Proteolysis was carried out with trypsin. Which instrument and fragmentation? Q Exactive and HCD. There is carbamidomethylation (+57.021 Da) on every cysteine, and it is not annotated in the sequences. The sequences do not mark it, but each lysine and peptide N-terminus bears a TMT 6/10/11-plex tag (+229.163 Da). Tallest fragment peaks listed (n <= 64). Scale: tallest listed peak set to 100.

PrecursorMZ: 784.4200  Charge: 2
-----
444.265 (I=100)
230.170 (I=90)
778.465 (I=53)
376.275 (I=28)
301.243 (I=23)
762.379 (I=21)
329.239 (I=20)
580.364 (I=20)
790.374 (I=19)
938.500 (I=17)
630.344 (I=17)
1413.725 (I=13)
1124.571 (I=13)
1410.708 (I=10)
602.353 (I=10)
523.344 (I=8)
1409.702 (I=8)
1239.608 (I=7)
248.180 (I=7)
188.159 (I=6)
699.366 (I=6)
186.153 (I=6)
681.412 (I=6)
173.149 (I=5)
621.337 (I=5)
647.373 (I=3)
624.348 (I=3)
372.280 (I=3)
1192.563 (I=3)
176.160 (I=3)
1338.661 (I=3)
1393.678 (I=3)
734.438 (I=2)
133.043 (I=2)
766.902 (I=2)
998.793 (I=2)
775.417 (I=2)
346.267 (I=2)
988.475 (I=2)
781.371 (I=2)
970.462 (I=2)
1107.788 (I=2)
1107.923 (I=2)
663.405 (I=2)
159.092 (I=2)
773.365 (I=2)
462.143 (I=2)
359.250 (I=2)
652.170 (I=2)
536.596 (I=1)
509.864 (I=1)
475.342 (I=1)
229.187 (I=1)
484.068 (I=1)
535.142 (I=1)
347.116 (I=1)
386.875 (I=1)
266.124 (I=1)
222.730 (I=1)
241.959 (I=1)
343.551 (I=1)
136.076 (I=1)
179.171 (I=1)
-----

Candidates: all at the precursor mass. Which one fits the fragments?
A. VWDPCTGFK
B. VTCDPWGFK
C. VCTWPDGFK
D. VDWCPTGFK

Option: D; peptide: VDWCPTGFK. Matches among the b and y ions: 10 for A, 7 for B, 7 for C and 14 for D.

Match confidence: 0.99
Annotation: b2 444.265, cleaved tag 230.170, y5 778.465, y1 376.275, a1 301.243, a4 762.379, b1 329.239, y3 580.364, b4 790.374, y6 938.500, b3 630.344, y7 1124.571, a3 602.353, y2 523.344, y8 1239.608, y4 681.412, b8 1192.563, C(cam) immonium 133.043, p-H2O(2+) 775.417, b6 988.475, b6-H2O 970.462, y4-H2O 663.405, W immonium 159.092, internal DWC 462.143, y1-NH3 359.250, internal WC 347.116